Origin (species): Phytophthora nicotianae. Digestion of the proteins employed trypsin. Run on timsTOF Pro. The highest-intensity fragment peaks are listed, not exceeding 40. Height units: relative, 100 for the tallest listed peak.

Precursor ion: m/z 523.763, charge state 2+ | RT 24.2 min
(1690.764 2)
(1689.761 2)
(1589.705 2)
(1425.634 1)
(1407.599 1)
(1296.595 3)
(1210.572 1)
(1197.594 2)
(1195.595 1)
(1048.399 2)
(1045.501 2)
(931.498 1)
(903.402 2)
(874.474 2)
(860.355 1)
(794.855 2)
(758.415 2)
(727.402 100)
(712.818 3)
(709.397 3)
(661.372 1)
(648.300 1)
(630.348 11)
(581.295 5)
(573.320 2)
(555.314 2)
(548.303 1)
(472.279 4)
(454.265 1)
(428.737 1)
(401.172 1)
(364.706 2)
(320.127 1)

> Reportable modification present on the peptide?
No, none.

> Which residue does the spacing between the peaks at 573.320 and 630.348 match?
They sit 57.028 apart, and that matches glycine (G) (residue mass 57.021).

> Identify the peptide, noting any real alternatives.
DGFPGTPLDK - confident, 99%

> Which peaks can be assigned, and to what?
320.127: b3+
428.737: y8-H2O++
454.265: y4-H2O+
472.279: y4+
555.314: y5-H2O+
573.320: y5+
581.295: int. PGTPLD
630.348: y6+
709.397: y7-H2O+
727.402: y7+
874.474: y8+
931.498: y9+

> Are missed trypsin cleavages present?
No missed cleavages.

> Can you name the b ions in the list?
b3.